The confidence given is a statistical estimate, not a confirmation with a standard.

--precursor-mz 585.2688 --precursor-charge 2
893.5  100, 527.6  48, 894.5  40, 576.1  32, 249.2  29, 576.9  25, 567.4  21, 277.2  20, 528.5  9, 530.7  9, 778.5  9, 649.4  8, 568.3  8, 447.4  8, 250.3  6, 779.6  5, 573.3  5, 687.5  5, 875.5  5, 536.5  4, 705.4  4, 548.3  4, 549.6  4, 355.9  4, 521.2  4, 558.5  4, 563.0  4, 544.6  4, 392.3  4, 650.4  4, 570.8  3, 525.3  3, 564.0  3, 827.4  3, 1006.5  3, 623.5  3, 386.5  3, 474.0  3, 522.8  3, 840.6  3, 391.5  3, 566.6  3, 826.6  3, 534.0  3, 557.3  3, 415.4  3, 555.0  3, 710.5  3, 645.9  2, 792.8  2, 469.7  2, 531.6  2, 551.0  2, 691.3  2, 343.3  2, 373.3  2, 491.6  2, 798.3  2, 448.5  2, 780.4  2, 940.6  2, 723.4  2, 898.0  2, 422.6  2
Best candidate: YIDETTGNEK
Probability: 99%
Formula: C49H76N12O21
Monoisotopic mass: 1168.5248 Da
Precursor mass error: -1.5 ppm
Bonds covered: 5 of 9
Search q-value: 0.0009
Observed mass: 1168.523 Da
Residues whose order the peaks leave open: Y1-I2, G7-K10
Matched peaks: a2 (249.2); b2 (277.2); y3-NH3 (373.3); b3 (392.3); b4 (521.2); y5 (548.3); parent-H2O²⁺ (576.1); y6 (649.4); y6 13C (650.4); b6-H2O (705.4); b6 (723.4); y7 (778.5); y7 13C (779.6); y8-H2O (875.5); y8 (893.5)

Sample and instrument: The study's record names Bathymodiolus thermophilus and Bathymodiolus azoricus. Sample details: material: gill tissue. Proteolytic enzyme: trypsin. Fragment masses are of low resolution, good to about 0.5 m/z.